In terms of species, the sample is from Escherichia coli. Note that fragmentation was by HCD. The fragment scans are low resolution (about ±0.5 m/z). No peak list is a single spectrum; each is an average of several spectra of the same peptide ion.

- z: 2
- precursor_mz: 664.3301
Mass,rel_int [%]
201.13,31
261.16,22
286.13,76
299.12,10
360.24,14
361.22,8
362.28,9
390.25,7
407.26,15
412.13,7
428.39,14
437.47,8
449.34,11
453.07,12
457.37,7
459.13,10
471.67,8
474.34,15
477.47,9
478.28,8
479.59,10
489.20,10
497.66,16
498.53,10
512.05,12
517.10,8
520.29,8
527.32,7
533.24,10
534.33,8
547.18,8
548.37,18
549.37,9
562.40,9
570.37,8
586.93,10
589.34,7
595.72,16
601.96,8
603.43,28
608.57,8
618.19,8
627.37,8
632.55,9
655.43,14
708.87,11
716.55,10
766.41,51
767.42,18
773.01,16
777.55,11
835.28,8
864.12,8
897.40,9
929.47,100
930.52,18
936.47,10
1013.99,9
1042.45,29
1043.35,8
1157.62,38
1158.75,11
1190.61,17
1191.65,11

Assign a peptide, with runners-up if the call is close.
GIDIYYENVGGK
How sure: 0.99

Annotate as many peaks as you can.
261.16 → y_3
286.13 → b_3
360.24 → y_4
457.37 → y_5-NH3
474.34 → y_5
562.40 → b_5
603.43 → y_6
655.43 → precursor-H2O^2
766.41 → y_7
767.42 → y_7+i
929.47 → y_8
930.52 → y_8+i
1042.45 → y_9
1043.35 → y_9+i
1157.62 → y_10
1158.75 → y_10+i

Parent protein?
NADPH-dependent curcumin reductase (curA, P76113), residues 218 to 229.

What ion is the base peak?
The signal at m/z 929.47 is annotated y_8: the last 8 residues (YYENVGGK), charge 1+.

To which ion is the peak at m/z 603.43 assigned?
Peak m/z 603.43 -> y_6: the last 6 residues (ENVGGK), charge 1+.